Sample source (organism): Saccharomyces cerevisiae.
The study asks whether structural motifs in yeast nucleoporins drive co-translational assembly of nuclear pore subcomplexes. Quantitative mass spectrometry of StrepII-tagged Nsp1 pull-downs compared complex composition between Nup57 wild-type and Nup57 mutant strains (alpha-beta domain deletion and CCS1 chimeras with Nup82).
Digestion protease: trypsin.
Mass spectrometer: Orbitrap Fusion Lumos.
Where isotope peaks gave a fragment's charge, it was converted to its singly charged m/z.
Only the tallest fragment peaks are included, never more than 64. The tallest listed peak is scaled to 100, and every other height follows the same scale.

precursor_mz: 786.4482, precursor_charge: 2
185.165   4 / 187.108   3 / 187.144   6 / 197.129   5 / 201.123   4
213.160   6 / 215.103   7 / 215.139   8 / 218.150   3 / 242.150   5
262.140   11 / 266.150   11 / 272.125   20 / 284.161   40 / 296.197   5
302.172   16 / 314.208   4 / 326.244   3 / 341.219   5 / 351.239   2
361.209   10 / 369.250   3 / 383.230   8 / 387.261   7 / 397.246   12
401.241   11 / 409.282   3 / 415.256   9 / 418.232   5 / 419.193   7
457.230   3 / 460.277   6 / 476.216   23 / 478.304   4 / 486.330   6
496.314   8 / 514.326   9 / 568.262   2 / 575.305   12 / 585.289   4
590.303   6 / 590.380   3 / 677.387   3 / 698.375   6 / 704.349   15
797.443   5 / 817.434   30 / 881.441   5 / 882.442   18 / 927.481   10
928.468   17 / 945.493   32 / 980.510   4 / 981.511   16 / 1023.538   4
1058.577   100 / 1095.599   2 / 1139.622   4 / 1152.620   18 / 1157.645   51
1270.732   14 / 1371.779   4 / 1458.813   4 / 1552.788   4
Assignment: LSTLVLQLEDVVDK, almost certain
Formula: C70H122N16O24; Error: +0.0 ppm; Intensity explained: 73%; From protein: Coronin-like protein (CRN1, Q06440); Taxon: Saccharomyces cerevisiae; Stretches of unproven order: D13-K14
Peak identities:
- 185.165: internal LV-CO
- 187.108: internal DV-CO
- 187.144: internal TL-CO
- 197.129: internal TL-H2O
- 201.123: b2
- 213.160: internal LV
- 215.103: internal DV
- 215.139: internal TL
- 242.150: internal LQ
- 262.140: y2
- 284.161: b3-H2O
- 296.197: internal TLV-H2O
- 302.172: b3
- 314.208: internal TLV
- 326.244: internal LVL
- 341.219: internal VLQ
- 361.209: y3
- 387.261: a4
- 397.246: b4-H2O
- 401.241: internal STLV
- 415.256: b4
- 457.230: internal LEDV
- 460.277: y4
- 486.330: a5
- 496.314: b5-H2O
- 514.326: b5
- 575.305: y5
- 677.387: y12-H2O++
- 704.349: y6
- 817.434: y7
- 927.481: y8-H2O
- 928.468: y8-NH3
- 945.493: y8
- 1058.577: y9
- 1095.599: b10-NH3
- 1157.645: y10
- 1270.732: y11
- 1371.779: y12
- 1458.813: y13